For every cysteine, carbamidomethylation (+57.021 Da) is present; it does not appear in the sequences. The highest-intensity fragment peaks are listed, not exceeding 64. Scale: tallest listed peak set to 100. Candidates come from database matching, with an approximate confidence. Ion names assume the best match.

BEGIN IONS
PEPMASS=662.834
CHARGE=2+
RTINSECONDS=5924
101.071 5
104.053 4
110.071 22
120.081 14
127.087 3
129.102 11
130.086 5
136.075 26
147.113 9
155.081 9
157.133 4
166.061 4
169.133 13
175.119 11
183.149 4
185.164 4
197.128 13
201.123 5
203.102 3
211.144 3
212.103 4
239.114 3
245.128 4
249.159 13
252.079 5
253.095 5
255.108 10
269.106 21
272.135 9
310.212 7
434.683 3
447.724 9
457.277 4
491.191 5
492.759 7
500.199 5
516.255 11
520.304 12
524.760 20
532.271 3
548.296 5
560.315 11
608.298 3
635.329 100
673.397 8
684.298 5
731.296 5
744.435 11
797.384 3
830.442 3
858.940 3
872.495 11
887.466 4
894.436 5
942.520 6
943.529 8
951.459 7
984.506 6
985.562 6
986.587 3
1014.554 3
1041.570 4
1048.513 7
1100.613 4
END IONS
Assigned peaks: 147.113 y_1 +K; 684.298 y_5; 797.384 y_6 +L; 894.436 y_7 +P; 447.724 y_7 2+; 951.459 y_8 +G; 1048.513 y_9 +P; 524.760 y_9 2+; 129.102 y_1-H2O; 130.086 y_1-NH3; 830.442 y_7-CH4SO; 887.466 y_8-CH4SO; 492.759 y_9-CH4SO 2+; 249.159 a_2; 608.298 PGPLQD internal; 101.071 imm(Q); 104.053 imm(M); 120.081 imm(F); 136.075 imm(Y)
Likeliest peptide: YLPGPLQDM[+15.9949]FK
Confidence in the match: 0.99
Modified residues: oxidation on M9; Formula: C62H93N13O17S; Calculated monoisotopic mass: 1323.6533 Da; Cleavages seen: 6 of 10; Order not fixed by the main ion series: Y1-L2, Q7-F10

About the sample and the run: Organism: Mus musculus. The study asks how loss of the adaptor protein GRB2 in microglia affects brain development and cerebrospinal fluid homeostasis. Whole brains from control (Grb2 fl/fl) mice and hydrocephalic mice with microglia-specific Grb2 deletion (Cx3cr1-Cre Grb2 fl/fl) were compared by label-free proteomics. The sample: material: whole brain; genotype: wild type (Grb2 fl/fl control). enzyme=trypsin. Note that the data were acquired on Q Exactive Plus with HCD fragmentation.